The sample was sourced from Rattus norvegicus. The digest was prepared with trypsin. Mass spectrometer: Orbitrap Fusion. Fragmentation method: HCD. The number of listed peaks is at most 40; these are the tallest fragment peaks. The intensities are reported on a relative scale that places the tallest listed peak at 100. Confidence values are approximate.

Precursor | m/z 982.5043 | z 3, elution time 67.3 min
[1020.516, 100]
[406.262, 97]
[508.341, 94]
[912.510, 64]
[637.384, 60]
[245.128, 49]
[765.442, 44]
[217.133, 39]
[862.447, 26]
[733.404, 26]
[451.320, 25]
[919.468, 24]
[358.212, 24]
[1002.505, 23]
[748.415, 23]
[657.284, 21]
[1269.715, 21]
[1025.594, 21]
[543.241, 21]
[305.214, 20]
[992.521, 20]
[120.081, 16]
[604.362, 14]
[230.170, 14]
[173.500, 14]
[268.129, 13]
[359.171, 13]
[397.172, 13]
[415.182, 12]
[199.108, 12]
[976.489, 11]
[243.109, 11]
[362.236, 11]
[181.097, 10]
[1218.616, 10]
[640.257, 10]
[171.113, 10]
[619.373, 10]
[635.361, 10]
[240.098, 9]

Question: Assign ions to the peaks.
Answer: {"y1": 451.320, "y2": 508.341, "y3": 637.384, "y4": 765.442, "y5": 912.510, "y6": 1025.594, "y8": 1269.715, "y8 2+": 635.361, "b1": 406.262, "b3": 604.362, "b4": 733.404, "b5": 862.447, "b6": 919.468, "b7": 1020.516, "b9": 1218.616, "y3-H2O": 619.373, "y4-NH3": 748.415, "b7-H2O": 1002.505, "a7": 992.521, "internal PT-CO": 171.113, "internal PT-H2O": 181.097, "internal PT": 199.108, "internal PF-CO": 217.133, "internal QN": 243.109, "internal PF": 245.128, "internal PFL": 358.212, "internal NPF": 359.171, "internal PTSE": 415.182, "internal PTSEQ": 543.241, "internal PTSEQN": 657.284, "immonium F": 120.081, "intact tag": 305.214}

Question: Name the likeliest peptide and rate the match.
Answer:
* [TMTpro]-TPTEEGTPTSEQNPFLFQEGK[TMTpro], confident